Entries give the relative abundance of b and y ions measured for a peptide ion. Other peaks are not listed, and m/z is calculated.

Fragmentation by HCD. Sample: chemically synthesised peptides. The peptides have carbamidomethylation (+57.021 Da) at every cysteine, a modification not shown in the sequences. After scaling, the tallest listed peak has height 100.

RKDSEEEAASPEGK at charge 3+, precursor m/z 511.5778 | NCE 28
147.11	9 (y(1))
204.13	40 (y(2))
215.62	2 (y(4)^2)
259.13	3 (y(5)^2)
294.65	8 (y(6)^2)
308.66	8 (b(5)^2)
330.17	3 (y(7)^2)
373.18	43 (b(6)^2)
394.69	2 (y(8)^2)
400.23	5 (b(3))
430.23	71 (y(4))
437.70	62 (b(7)^2)
459.21	21 (y(9)^2)
473.22	75 (b(8)^2)
508.74	29 (b(9)^2)
517.26	73 (y(5))
552.25	21 (b(10)^2)
588.30	100 (y(6))
616.30	22 (b(5))
659.34	91 (y(7))
665.30	23 (b(12)^2)
693.81	3 (b(13)^2)
745.35	22 (b(6))
788.38	40 (y(8))
874.39	17 (b(7))
917.42	11 (y(9))
945.43	7 (b(8))
1016.46	6 (b(9))
1103.50	3 (b(10))

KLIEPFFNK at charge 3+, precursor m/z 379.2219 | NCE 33
147.11	62 (y(1))
204.62	3 (y(3)^2)
242.19	20 (b(2))
261.16	94 (y(2))
326.68	11 (y(5)^2)
355.27	86 (b(3))
391.20	14 (y(6)^2)
408.22	100 (y(3))
484.31	54 (b(4))
555.29	46 (y(4))
581.37	17 (b(5))
652.35	18 (y(5))

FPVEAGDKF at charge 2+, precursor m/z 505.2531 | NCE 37
166.09	56 (y(1))
245.13	69 (b(2))
294.18	66 (y(2))
344.20	14 (b(3))
383.19	3 (y(7)^2)
409.21	18 (y(3))
422.71	8 (b(8)^2)
431.72	61 (y(8)^2)
466.23	34 (y(4))
473.24	20 (b(4))
537.27	76 (y(5))
544.28	6 (b(5))
601.30	4 (b(6))
666.31	100 (y(6))
716.33	12 (b(7))
765.38	89 (y(7))
844.42	5 (b(8))
862.43	39 (y(8))

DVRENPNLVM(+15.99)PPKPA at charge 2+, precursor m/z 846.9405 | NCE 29
187.11	35 (y(2))
215.10	2 (b(2))
315.20	3 (y(3))
371.20	3 (b(3))
412.26	5 (y(4))
413.20	5 (b(7)^2)
469.74	13 (b(8)^2)
500.25	3 (b(4))
509.31	100 (y(5))
519.27	10 (b(9)^2)
592.79	12 (b(10)^2)
614.29	13 (b(5))
641.32	1 (b(11)^2)
656.34	14 (y(6))
689.84	1 (b(12)^2)
711.34	2 (b(6))
739.89	2 (y(13)^2)
753.89	3 (b(13)^2)
755.41	4 (y(7))
789.43	45 (y(14)^2)
802.42	8 (b(14)^2)
825.38	9 (b(7))
868.50	1 (y(8))
938.47	14 (b(8))
1037.54	37 (b(9))
1079.59	5 (y(10))
1184.57	81 (b(10))
1193.63	1 (y(11))

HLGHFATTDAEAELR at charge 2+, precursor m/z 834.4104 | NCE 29
175.12	14 (y(1))
251.15	100 (b(2))
288.20	34 (y(2))
308.17	24 (b(3))
417.25	21 (y(3))
445.23	30 (b(4))
488.28	17 (y(4))
503.25	3 (y(9)^2)
590.77	4 (b(11)^2)
592.30	25 (b(5))
626.29	7 (b(12)^2)
663.34	17 (b(6))
680.83	21 (y(12)^2)
688.36	38 (y(6))
690.81	4 (b(13)^2)
709.34	59 (y(13)^2)
764.38	5 (b(7))
765.88	46 (y(14)^2)
803.39	10 (y(7))
904.44	19 (y(8))
980.46	16 (b(9))
1005.48	33 (y(9))
1076.52	72 (y(10))
1180.54	7 (b(11))
1223.59	72 (y(11))
1360.65	23 (y(12))
1380.62	12 (b(13))
1417.67	88 (y(13))
1530.75	8 (y(14))

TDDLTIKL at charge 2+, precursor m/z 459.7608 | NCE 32
132.10	29 (y(1))
217.08	56 (b(2))
260.20	100 (y(2))
332.11	54 (b(3))
373.28	22 (y(3))
445.19	19 (b(4))
474.33	28 (y(4))
546.24	7 (b(5))
587.41	14 (y(5))
702.44	43 (y(6))
817.47	27 (y(7))

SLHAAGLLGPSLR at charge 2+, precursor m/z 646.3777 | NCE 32
175.12	7 (y(1))
201.12	2 (b(2))
338.18	60 (b(3))
409.22	27 (b(4))
472.29	8 (y(4))
480.26	13 (b(5))
529.31	30 (y(5))
546.32	82 (y(11)^2)
602.86	2 (y(12)^2)
642.39	25 (y(6))
650.36	10 (b(7))
755.48	9 (y(7))
763.45	6 (b(8))
812.50	59 (y(8))
820.47	2 (b(9))
883.54	92 (y(9))
954.57	100 (y(10))
1091.63	8 (y(11))

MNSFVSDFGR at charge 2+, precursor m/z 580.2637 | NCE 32
175.12	12 (y(1))
232.14	4 (y(2))
246.09	45 (b(2))
333.12	22 (b(3))
379.21	60 (y(3))
494.24	15 (y(4))
581.27	100 (y(5))
680.34	97 (y(6))
827.40	54 (y(7))
914.44	97 (y(8))
1028.48	32 (y(9))

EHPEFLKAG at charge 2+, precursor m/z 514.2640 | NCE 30
147.08	15 (y(2))
267.11	100 (b(2))
275.17	15 (y(3))
364.16	1 (b(3))
381.21	10 (y(7)^2)
388.26	5 (y(4))
441.23	1 (b(7)^2)
449.74	9 (y(8)^2)
476.75	4 (b(8)^2)
493.20	2 (b(4))
535.32	6 (y(5))
640.27	7 (b(5))
664.37	3 (y(6))
753.36	15 (b(6))
761.42	73 (y(7))
881.45	2 (b(7))

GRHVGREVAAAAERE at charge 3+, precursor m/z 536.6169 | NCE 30
214.13	40 (b(2))
304.16	40 (y(2))
332.19	40 (b(6)^2)
396.71	40 (b(7)^2)
552.80	20 (b(11)^2)
575.28	40 (y(5))
579.80	20 (y(11)^2)
588.32	40 (b(12)^2)
629.33	20 (y(12)^2)
646.32	40 (y(6))
652.84	80 (b(13)^2)
697.86	100 (y(13)^2)
717.35	40 (y(7))

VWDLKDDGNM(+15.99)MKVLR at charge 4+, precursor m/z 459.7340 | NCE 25
175.12	3 (y(1))
286.15	7 (b(2))
288.20	3 (y(2))
387.27	5 (y(3))
397.22	3 (y(6)^2)
401.18	5 (b(3))
441.56	6 (y(11)^3)
479.25	23 (y(12)^3)
482.76	6 (y(8)^2)
515.37	4 (y(4))
517.59	60 (y(13)^3)
540.27	4 (y(9)^2)
579.62	100 (y(14)^3)
597.78	19 (y(10)^2)
661.83	11 (y(11)^2)
718.37	7 (y(12)^2)
775.89	6 (y(13)^2)